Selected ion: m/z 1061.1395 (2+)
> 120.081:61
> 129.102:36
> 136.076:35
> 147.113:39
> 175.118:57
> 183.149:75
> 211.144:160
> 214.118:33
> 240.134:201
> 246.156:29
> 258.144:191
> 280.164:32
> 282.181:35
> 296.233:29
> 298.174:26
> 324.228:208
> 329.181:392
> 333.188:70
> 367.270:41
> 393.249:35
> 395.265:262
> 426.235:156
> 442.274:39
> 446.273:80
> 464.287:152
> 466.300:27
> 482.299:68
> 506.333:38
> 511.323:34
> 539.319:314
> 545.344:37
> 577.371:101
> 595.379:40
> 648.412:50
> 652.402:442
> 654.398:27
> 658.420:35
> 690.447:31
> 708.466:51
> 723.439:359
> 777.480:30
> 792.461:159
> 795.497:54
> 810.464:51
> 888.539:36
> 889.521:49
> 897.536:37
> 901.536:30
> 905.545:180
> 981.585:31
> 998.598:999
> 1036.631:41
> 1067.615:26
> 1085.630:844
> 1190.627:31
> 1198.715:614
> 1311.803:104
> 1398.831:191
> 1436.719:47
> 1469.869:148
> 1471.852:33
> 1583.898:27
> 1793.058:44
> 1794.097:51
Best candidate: (carb)-TLAPLLASLLSPGSVLVLSAR
How sure: very strong
Modified residues: carbamylation on the N-terminus
Theoretical neutral mass: 2120.2569 Da
Error: +3.6 ppm
Protein: Sepiapterin reductase (SPR, P35270)
Precursor neutral mass: 2120.264 Da
Residues whose order the peaks leave open: T1-L2, P12-V15
Explained peaks: y1 175.118 | int PL-CO 183.149 | int PL 211.144 | b2-H2O 240.134 | y2 246.156 | b2 258.144 | int LSP-H2O 280.164 | int LAP 282.181 | int LSP 298.174 | int PLL 324.228 | b3 329.181 | y3 333.188 | int LAPL 395.265 | b4 426.235 | y4 446.273 | int PLLAS 482.299 | a5 511.323 | b5 539.319 | y5 545.344 | int PLLASL 595.379 | b6 652.402 | y6 658.420 | b7 723.439 | b8-H2O 792.461 | b8 810.464 | y18-NH3^2 888.539 | b9-H2O 905.545 | y10 998.598 | b10 1036.631 | y11-H2O 1067.615 | y11 1085.630 | y12 1198.715 | y13 1311.803 | y14 1398.831 | y15 1469.869

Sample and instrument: Source organism: Homo sapiens. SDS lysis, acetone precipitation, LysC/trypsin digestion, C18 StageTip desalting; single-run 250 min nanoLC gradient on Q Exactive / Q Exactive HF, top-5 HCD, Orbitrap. Recorded for this sample: material: cell line; strain: SNU119. Enzyme: trypsin. The peptide ions were fragmented by HCD.